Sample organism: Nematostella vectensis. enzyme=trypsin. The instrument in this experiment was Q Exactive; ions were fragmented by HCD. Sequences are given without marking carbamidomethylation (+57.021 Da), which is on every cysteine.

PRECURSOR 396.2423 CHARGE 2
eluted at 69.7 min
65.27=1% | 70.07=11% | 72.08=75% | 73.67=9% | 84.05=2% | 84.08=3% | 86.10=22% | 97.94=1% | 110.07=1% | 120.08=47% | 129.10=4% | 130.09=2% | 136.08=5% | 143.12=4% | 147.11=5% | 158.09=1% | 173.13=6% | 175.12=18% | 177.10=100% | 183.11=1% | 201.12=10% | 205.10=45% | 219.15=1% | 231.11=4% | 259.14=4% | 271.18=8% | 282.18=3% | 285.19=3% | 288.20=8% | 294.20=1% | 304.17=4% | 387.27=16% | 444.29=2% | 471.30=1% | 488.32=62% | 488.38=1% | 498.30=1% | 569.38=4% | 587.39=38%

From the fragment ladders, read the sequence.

At charge 2+, a precursor m/z of 396.2423 gives a neutral mass of 790.470 Da.

y ions in order from the C-terminus, measured from water plus a proton (19.018):
y1 175.12: +156.10 = R
y2 288.20: +113.08 = L/I
y3 387.27: +99.07 = V
y4 488.32: +101.05 = T
y5 587.39: +99.07 = V
Gap between the last y ion and the whole peptide (MH+): 204.09 = a gap that fits F + G (order open)

b ladder, read from the N-terminal end, beginning with a proton (1.007):
b2 205.10: +204.09 = a gap that fits F + G (order open)
b3 304.17: +99.07 = V

That gives (204.09 Da)VTVLR; these steps do not settle the rest. L is written for L/I.

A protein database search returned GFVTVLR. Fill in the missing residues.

204.09: GF, 204.090 by calculation
Whole peptide: calculated 790.470 Da, measured 790.470.

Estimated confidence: very strong, 99%
What each peak is:
177.10	a2
72.08	Imm-V
488.32	y4
120.08	Imm-F
205.10	b2
587.39	y5
86.10	Imm-L/I
175.12	y1
387.27	y3
201.12	int VT
271.18	y2-NH3
288.20	y2
173.13	int VT-CO
304.17	b3
569.38	y5-H2O
285.19	y5-H2O^2
158.09	y1-NH3
471.30	y4-NH3
294.20	y5^2
183.11	int VT-H2O